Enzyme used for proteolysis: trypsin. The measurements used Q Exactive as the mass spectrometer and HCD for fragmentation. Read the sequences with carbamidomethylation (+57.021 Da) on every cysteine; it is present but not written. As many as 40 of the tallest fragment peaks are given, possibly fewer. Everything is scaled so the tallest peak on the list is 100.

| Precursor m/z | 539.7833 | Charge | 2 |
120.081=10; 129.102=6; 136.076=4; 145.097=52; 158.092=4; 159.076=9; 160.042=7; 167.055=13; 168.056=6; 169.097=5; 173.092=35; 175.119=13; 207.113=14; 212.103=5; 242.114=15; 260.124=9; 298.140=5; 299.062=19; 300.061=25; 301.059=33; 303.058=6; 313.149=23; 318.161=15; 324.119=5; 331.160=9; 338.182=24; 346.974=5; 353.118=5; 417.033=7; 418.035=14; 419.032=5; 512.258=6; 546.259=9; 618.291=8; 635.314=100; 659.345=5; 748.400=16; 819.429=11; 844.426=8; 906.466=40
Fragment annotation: imm(Y) (136.076), a2 (145.097), y1-NH3 (158.092), internal AS (159.076), internal PA (169.097), b2 (173.092), y1 (175.119), b3-H2O (242.114), b3 (260.124), internal PAE (298.140), b4-H2O (313.149), y5++ (318.161), b4 (331.160), y2 (338.182), y5-NH3 (618.291), y5 (635.314), y6 (748.400), y7 (819.429), y8 (906.466)
Peptide call: TASALPAEYR, confident, 99%
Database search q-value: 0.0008; Measured neutral mass: 1077.552 Da; Order not fixed by the main ion series: T1-A2, P6-E8